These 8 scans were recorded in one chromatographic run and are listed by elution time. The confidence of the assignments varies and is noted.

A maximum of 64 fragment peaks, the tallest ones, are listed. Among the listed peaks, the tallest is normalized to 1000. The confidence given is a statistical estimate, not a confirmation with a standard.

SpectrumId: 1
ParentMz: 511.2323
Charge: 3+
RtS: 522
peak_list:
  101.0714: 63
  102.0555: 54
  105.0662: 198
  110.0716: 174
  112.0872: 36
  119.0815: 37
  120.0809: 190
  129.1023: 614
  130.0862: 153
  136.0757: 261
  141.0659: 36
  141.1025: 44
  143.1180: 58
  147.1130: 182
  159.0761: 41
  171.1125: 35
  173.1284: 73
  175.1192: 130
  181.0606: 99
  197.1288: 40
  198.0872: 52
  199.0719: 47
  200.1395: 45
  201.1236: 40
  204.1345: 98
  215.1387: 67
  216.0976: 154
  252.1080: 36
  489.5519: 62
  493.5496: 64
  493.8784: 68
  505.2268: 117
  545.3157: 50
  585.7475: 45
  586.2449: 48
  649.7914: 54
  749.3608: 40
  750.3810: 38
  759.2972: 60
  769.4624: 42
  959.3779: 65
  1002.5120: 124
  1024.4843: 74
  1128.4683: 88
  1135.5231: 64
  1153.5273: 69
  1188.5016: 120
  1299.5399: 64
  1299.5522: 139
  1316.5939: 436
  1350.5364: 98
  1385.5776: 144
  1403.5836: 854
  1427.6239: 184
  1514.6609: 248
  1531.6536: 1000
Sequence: SQYEQLAEQNRK plus a calcium ion in place of two protons (+37.947 Da), site not determined, probability 90%
Peak labels: y1 = 147.1130, y4 = 545.3157, y8 = 1024.4843, y9 = 1153.5273, y10 = 1316.5939, b2 = 216.0976, b11 = 1385.5776, y1-H2O = 129.1023, y1-NH3 = 130.0862, y9-H2O = 1135.5231, y10-H2O^2 = 649.7914, y11-NH3 = 1427.6239, b2-H2O = 198.0872, b2-NH3 = 199.0719, parent-H2O^3 = 505.2268, immonium Q = 101.0714, immonium E = 102.0555, immonium R-NH3 = 112.0872, immonium Y = 136.0757

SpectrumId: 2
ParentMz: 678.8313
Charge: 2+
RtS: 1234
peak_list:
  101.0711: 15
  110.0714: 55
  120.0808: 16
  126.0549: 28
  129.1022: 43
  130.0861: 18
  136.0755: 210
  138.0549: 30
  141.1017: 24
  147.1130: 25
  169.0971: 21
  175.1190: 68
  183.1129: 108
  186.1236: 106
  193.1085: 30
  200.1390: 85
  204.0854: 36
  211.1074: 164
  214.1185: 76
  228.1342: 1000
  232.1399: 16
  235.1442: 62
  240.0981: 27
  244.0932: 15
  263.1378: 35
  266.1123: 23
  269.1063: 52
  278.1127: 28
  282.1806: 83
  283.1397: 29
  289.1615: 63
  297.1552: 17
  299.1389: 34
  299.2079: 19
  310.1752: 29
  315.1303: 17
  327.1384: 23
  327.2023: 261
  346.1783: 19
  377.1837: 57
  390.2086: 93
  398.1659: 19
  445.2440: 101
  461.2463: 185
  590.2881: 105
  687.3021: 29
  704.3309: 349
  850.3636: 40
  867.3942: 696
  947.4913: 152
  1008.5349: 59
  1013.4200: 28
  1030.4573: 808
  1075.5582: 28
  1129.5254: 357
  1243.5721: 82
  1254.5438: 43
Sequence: none found

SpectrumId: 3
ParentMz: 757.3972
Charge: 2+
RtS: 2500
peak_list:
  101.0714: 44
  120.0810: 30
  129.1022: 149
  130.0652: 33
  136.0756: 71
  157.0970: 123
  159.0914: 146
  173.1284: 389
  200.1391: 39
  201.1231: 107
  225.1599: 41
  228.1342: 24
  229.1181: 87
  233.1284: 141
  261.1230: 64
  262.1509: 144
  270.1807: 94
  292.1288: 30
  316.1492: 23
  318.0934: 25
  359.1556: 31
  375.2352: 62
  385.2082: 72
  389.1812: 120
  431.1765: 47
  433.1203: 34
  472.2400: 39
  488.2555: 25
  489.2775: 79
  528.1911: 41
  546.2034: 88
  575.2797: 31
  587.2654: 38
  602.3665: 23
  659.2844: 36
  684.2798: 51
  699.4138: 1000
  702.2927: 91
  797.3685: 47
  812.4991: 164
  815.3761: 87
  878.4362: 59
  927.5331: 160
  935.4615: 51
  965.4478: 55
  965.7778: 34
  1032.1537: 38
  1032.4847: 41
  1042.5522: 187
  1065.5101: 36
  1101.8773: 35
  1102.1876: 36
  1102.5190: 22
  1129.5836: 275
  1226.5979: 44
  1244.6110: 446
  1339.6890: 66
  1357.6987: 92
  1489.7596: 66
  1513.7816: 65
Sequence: unidentified

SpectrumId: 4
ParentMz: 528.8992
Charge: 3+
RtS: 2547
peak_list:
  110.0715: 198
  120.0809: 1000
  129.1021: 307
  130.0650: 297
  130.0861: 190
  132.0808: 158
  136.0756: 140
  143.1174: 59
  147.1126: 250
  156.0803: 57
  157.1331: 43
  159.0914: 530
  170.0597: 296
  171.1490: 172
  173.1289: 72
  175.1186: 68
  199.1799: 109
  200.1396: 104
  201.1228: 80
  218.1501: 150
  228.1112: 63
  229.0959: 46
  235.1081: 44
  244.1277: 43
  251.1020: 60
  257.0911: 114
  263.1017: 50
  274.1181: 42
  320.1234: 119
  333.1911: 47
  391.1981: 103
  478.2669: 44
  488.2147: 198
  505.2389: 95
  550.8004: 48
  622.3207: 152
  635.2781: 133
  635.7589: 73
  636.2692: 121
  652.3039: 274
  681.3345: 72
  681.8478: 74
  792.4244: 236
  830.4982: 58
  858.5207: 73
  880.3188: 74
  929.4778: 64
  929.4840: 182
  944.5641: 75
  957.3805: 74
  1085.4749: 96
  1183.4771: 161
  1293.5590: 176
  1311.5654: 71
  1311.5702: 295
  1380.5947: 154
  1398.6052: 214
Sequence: WSPELAAAC(cam)EVWK + a calcium ion in place of two protons (+37.947 Da) (site open), probability 40%
Peak labels: y1 = 147.1126, y2 = 333.1911, y9 = 1085.4749, y11 = 1311.5702, y12 = 1398.6052, b2 = 274.1181, y1-H2O = 129.1021, y1-NH3 = 130.0861, y11-H2O = 1293.5590, y12-H2O = 1380.5947, immonium W = 159.0914

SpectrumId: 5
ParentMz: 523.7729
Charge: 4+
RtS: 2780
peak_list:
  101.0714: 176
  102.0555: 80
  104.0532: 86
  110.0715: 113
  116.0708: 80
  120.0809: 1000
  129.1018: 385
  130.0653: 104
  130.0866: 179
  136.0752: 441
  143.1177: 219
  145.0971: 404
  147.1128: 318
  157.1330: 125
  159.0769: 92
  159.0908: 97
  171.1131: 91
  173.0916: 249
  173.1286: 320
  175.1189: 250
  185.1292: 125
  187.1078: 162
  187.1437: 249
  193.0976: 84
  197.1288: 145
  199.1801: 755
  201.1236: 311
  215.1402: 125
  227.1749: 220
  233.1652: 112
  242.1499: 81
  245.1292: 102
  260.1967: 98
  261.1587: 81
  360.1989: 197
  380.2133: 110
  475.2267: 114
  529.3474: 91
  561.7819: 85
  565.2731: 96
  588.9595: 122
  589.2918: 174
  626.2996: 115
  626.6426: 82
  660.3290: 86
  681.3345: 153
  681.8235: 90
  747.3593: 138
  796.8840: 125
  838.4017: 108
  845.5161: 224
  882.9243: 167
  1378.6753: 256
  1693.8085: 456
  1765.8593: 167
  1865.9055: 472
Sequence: ILTATVDNANVLLQIDNAR with a calcium ion in place of two protons (+37.947 Da) (unlocalised), probability 40%
Peak labels: y1 = 175.1189, y3 = 360.1989, y12 = 1378.6753, y13^2 = 747.3593, y14^2 = 796.8840, y15 = 1693.8085, y16^2 = 882.9243, y17 = 1865.9055, b2 = 227.1749, y12-NH3^2 = 681.3345, y15-H2O^2 = 838.4017, a2 = 199.1801, immonium Q = 101.0714

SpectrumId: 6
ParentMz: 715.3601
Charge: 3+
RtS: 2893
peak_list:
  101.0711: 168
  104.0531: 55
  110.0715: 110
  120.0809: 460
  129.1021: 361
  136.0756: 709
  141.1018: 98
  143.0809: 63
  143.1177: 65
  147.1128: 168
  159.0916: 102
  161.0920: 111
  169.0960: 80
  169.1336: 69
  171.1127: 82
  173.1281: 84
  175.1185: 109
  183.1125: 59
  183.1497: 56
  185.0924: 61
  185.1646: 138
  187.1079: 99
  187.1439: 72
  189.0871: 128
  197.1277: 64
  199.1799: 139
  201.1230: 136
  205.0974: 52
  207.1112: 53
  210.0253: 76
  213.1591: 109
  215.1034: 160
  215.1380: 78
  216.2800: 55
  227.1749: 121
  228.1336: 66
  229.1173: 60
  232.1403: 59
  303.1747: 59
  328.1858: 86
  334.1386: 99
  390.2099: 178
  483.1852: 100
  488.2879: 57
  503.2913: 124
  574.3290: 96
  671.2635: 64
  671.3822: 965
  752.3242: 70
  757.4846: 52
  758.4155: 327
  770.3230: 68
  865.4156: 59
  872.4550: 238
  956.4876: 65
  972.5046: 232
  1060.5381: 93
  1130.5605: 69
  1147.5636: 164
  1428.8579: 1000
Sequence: TSYGFDVLLSSTNSPALSAGR at M+1, probability 99%
Peak labels: y1 = 175.1185, y2 = 232.1403, y3 = 303.1747, y4 = 390.2099, y5 = 503.2913, y6 = 574.3290, y7 = 671.3822, y8 = 758.4155, y9 = 872.4550, y11 = 1060.5381, y12 = 1147.5636, b2 = 189.0871, b6 = 671.2635, b7 = 770.3230, y10-NH3 = 956.4876, b3-H2O = 334.1386, b7-H2O = 752.3242, b8-H2O = 865.4156, a2 = 161.0920, PA-CO internal = 141.1018, PA internal = 169.0960, LS-CO internal = 173.1281, LS-H2O internal = 183.1125, SP internal = 185.0924, VL-CO internal = 185.1646, DV-CO internal = 187.1079, LL-CO internal = 199.1799, LS internal = 201.1230, GF internal = 205.0974, VL internal = 213.1591, DV internal = 215.1034, LL internal = 227.1749, DVL internal = 328.1858, YGFD internal = 483.1852, immonium F = 120.0809, immonium Y = 136.0756

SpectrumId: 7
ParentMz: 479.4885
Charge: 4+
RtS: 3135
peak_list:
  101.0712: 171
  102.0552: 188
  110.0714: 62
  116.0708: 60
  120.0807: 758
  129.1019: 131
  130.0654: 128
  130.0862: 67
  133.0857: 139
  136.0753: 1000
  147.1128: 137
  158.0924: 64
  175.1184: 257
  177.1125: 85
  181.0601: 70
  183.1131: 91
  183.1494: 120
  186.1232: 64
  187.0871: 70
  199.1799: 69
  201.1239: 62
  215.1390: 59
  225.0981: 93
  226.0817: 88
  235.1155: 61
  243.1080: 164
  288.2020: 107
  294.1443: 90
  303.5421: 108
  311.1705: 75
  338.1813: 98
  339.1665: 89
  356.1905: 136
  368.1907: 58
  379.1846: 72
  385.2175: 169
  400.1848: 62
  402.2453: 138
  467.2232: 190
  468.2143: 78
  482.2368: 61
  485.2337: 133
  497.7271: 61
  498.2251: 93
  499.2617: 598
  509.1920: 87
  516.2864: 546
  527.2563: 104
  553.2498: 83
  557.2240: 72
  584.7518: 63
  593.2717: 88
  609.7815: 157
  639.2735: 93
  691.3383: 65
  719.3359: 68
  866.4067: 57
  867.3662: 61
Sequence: QNLEPLFEQYINNLR with an aluminium ion in place of three protons (+23.958 Da) (unlocalised), probability 90%
Peak labels: y1 = 175.1184, y2 = 288.2020, y3 = 402.2453, y4 = 516.2864, b2 = 243.1080, b3 = 356.1905, b4 = 509.1920, y1-NH3 = 158.0924, y3-NH3 = 385.2175, y4-NH3 = 499.2617, b2-H2O = 225.0981, b2-NH3 = 226.0817, b3-H2O = 338.1813, b3-NH3 = 339.1665, a1 = 101.0712, immonium E = 102.0552, immonium F = 120.0807, immonium Y = 136.0753

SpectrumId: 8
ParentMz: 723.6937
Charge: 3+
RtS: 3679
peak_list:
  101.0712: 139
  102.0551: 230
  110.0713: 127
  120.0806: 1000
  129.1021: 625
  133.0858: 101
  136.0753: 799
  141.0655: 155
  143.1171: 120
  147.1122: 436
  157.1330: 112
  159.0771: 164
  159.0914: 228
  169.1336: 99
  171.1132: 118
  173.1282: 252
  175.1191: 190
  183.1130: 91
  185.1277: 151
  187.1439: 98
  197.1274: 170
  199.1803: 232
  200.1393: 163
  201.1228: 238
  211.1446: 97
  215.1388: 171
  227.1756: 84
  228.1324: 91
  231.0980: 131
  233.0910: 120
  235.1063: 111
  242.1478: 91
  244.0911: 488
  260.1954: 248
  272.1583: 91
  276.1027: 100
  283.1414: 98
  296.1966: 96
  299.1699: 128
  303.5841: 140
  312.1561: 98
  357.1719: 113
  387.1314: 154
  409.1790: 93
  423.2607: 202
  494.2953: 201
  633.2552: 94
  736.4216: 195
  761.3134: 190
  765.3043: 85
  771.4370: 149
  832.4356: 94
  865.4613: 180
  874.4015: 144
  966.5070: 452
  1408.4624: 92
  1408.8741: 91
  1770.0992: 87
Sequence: AD(cam)LEM(ox)QIESLTEELAYLK, probability 45% or (cam)-ADLEM(ox)QIESLTEELAYLK, probability 25%
Too few site-determining ions to place the modification firmly.
Peak labels (top candidate): y1 = 147.1122, y2 = 260.1954, y3 = 423.2607, y4 = 494.2953, y6 = 736.4216, y7 = 865.4613, y8 = 966.5070, b2 = 244.0911, b3 = 357.1719, b5 = 633.2552, b6 = 761.3134, b7 = 874.4015, y1-H2O = 129.1021, immonium Q = 101.0712, immonium E = 102.0551, immonium Y = 136.0753

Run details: Species of origin: Medicago x varia. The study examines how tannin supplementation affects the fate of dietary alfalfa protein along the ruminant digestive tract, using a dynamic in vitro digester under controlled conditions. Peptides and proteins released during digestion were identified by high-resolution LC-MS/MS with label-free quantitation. Proteolysis: trypsin.